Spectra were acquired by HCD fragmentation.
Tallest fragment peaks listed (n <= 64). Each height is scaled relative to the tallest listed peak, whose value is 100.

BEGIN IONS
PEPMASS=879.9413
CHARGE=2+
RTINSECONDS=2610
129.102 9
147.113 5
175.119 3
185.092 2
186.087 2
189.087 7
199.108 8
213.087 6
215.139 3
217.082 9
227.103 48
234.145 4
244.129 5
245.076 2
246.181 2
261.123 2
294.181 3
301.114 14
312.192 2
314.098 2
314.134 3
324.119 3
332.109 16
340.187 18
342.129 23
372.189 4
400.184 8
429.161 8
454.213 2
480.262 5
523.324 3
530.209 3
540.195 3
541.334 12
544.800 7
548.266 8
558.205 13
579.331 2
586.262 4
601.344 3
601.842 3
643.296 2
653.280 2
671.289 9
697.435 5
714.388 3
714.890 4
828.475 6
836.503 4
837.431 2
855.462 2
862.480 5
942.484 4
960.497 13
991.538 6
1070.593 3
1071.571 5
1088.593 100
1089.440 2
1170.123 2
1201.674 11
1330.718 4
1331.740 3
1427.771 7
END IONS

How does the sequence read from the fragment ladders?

From precursor m/z 879.9413 and charge 2+, the neutral mass comes to 1757.868 Da.

The y series goes from the C-terminus, and its starting value is water plus a proton (19.018):
y1 147.113: +128.095 = K
y2 234.145: +87.032 = S
y ion 541.334: +307.189 = an open gap
y ion 697.435: +156.101 = R
y ion 828.475: +131.040 = M
y ion 991.538: +163.063 = Y
y ion 1088.593: +97.055 = P
y ion 1201.674: +113.081 = L/I
y ion 1330.718: +129.044 = E
y ion 1427.771: +97.053 = P
Intact peptide (MH+) less the final y ion: 331.10 = an open gap

b series, N-terminal end first, starting from the mass of a proton (1.007):
b2 217.082: +216.075 = a gap, perhaps D + T, or E + S
b3 332.109: +115.027 = D
b4 429.161: +97.052 = P
b5 558.205: +129.044 = E
b6 671.289: +113.084 = L/I

So far the sequence reads [216.075]DPELPYMR[307.189]SK, with masses in place of the unread parts. Each L may be isoleucine.

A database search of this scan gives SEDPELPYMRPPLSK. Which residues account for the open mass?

216.075 = SE (calculated 216.075)
307.189 = PPL (calculated 307.190)
The peptide's calculated mass is 1757.866 Da.

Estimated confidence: secure, 99%
Peaks accounted for: 1088.593 is y9; 227.103 is int. PE; 342.129 is int. EDP; 340.187 is int. PEL; 332.109 is b3; 558.205 is b5; 541.334 is y5; 1201.674 is y10; 671.289 is b6; 217.082 is b2; 129.102 is y1-H2O; 199.108 is int. PE-CO; 548.266 is int. PYMR; 429.161 is b4; 544.800 is y9²⁺; 1427.771 is y12; 189.087 is a2; 213.087 is int. DP; 828.475 is y7; 991.538 is y8; 697.435 is y6; 147.113 is y1; 1071.571 is y9-NH3; 714.890 is y12²⁺ 13C; 234.145 is y2; 1330.718 is y11; 324.119 is int. EDP-H2O; 601.842 is y10²⁺ 13C; 714.388 is y12²⁺; 530.209 is a5; 540.195 is b5-H2O; 523.324 is y5-H2O; 601.344 is y10²⁺; 245.076 is int. ED; 314.098 is b3-H2O; 653.280 is b6-H2O; 261.123 is int. PY; 643.296 is a6; 185.092 is int. DP-CO